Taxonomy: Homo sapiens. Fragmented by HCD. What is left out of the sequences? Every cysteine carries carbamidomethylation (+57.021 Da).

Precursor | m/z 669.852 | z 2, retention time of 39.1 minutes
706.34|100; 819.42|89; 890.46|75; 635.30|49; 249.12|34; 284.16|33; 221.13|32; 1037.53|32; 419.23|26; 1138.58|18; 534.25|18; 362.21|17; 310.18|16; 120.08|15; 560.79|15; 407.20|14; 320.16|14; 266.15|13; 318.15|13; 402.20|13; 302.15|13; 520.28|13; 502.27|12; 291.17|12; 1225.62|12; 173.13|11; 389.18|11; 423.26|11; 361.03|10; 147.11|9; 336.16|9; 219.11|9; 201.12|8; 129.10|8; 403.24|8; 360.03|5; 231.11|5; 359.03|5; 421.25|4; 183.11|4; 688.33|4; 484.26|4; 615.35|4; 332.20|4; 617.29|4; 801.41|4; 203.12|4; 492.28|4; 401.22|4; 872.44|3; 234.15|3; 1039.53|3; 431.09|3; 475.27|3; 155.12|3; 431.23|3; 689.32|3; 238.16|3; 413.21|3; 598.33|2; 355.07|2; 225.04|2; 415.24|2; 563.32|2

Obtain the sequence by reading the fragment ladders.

A neutral mass of 1337.689 Da follows from the precursor at m/z 669.852 with charge 2+.

Starting from water plus a proton (19.018), the y series reads from the C-terminus:
y1 147.11: +128.09 = K
y2 234.15: +87.04 = S
y3 291.17: +57.02 = G
y4 419.23: +128.06 = Q
y5 534.25: +115.02 = D
y6 635.30: +101.05 = T
y7 706.34: +71.04 = A
y8 819.42: +113.08 = L/I
y9 890.46: +71.04 = A
y10 1037.53: +147.07 = F
y11 1138.58: +101.05 = T
y12 1225.62: +87.04 = S
Spacing between the final y ion and MH+: 113.08 = L/I

b series (read from the N-terminus; start 1.007, a proton):
b2 201.12: +200.11 = a gap that may be L/I + S, or T + V (this step gives no order)
b? 520.28: +319.16 = a gap that may be R + Y (this step gives no order)

Answer: the peptide is LSTFALATDQGSK, with calculated mass 1337.683 Da. Caveat: nothing in these steps tells L from I.

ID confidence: 0.99
What each peak is: 120.08 -> immonium F, 129.10 -> y1-H2O, 147.11 -> y1, 173.13 -> a2, 183.11 -> b2-H2O, 201.12 -> b2, 219.11 -> int(FA), 221.13 -> int(TF-CO), 231.11 -> int(TF-H2O), 234.15 -> y2, 249.12 -> int(TF), 284.16 -> b3-H2O, 291.17 -> y3, 302.15 -> int(TFA-H2O), 318.15 -> int(STF-H2O), 320.16 -> int(TFA), 332.20 -> int(FAL), 336.16 -> int(STF), 401.22 -> y4-H2O, 402.20 -> y4-NH3, 403.24 -> int(FALA), 407.20 -> int(STFA), 419.23 -> y4, 431.23 -> b4-H2O, 492.28 -> a5, 502.27 -> b5-H2O, 520.28 -> b5, 534.25 -> y5, 560.79 -> y11-H2O^2, 615.35 -> b6-H2O, 635.30 -> y6, 688.33 -> y7-H2O, 689.32 -> y7-NH3, 706.34 -> y7, 801.41 -> y8-H2O, 819.42 -> y8, 872.44 -> y9-H2O, 890.46 -> y9, 1037.53 -> y10, 1138.58 -> y11, 1225.62 -> y12